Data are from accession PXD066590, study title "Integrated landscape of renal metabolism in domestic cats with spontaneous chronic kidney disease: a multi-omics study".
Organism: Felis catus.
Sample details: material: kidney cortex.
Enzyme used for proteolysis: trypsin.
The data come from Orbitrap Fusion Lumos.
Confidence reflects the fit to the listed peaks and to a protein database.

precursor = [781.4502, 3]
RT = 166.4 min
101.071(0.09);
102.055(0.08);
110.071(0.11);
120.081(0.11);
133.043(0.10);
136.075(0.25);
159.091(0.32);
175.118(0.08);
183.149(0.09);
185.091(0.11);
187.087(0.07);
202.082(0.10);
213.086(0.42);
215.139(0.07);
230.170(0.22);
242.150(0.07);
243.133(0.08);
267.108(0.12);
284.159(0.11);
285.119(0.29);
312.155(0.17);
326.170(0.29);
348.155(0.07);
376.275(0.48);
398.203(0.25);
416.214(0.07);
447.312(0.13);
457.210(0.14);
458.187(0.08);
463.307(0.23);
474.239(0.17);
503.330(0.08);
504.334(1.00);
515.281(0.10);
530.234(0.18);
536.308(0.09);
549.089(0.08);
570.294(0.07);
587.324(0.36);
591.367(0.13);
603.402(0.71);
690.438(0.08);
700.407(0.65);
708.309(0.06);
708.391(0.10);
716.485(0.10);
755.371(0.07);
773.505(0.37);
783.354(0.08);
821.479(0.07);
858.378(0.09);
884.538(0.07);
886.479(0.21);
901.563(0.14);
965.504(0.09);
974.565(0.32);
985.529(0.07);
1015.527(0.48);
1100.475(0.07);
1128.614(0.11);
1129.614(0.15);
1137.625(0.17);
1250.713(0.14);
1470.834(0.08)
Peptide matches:
- NSTIVFPLPIDMLQGIVGAK[TMT6plex] [0.99]
Modifications: a TMT 6/10/11-plex tag on K20
Elemental formula: C105[13C]4H181N24[15N]O29S
Monoisotopic mass: 2341.3282 Da
Explained intensity: 42%
Bond coverage: 10 of 19
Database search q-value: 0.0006
Protein match: Band 7 domain-containing protein (STOM, A0ABI7WYG0)
Residues: 290-309
Protein's organism: Felis catus
Neutral mass: 2341.329 Da
Stretches of unproven order: N1-S2, T3-I4, F6-L13
Interpreted peaks: 101.071 Imm-Q | 120.081 Imm-F | 202.082 b2 | 230.170 cleaved tag | 285.119 b3-H2O | 326.170 PID internal | 376.275 y1 | 398.203 b4-H2O | 416.214 b4 | 447.312 y2 | 457.210 PIDM internal | 504.334 y3 | 515.281 b5 | 536.308 PLPID internal | 570.294 PIDML internal | 603.402 y4 | 716.485 y5 | 773.505 y6 | 884.538 y7-NH3 | 901.563 y7